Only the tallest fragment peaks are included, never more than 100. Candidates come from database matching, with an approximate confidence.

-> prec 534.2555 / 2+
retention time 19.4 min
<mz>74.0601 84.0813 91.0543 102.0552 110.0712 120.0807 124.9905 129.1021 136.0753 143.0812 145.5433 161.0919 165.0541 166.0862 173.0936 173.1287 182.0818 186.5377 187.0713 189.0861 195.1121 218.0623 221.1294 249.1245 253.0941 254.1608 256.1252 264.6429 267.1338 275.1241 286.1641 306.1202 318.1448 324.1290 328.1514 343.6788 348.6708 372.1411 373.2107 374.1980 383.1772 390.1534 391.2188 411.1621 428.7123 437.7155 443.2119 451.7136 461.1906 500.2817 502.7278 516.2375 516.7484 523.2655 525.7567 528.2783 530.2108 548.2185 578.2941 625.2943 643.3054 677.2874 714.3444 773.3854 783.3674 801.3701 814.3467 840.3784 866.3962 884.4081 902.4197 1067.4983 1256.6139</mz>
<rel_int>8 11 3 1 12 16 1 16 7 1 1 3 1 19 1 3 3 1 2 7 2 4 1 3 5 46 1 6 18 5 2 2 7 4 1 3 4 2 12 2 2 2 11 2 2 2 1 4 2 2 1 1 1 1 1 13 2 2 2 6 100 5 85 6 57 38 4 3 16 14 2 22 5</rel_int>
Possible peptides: {"RPHHDASTF": "99%"}
Modifications: none
Monoisotopic mass: 1066.4944 Da
Intensity explained: 81%
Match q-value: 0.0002
Protein match: Procollagen-lysine,2-oxoglutarate 5-dioxygenase 2 (PLOD2, O00469)
What each peak is: 74.0601 imm T; 110.0712 imm H; 120.0807 imm F; 161.0919 internal ST-CO; 166.0862 y1; 187.0713 internal DA; 189.0861 internal ST; 249.1245 y2-H2O; 253.0941 internal HD; 254.1608 b2; 264.6429 b4++; 267.1338 y2; 275.1241 internal HH; 324.1290 internal HDA; 348.6708 b6-H2O++; 373.2107 b3-H2O; 390.1534 internal HHD; 391.2188 b3; 411.1621 internal HDAS; 451.7136 b8++; 461.1906 internal HHDA; 500.2817 a4; 528.2783 b4; 625.2943 b5-H2O; 643.3054 b5; 677.2874 y6; 714.3444 b6; 783.3674 b7-H2O; 801.3701 b7; 814.3467 y7; 884.4081 b8-H2O; 902.4197 b8; 1067.4983 p

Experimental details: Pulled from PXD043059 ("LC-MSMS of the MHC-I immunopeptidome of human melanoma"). The sample was obtained from Homo sapiens. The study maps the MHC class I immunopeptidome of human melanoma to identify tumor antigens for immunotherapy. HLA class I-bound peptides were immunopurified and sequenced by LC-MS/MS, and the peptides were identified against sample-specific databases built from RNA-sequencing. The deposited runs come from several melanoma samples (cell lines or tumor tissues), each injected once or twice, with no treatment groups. Sample details: extract: MHC class I immunoprecipitated peptides. No protease was added before measurement. MS/MS acquired on orbitrap.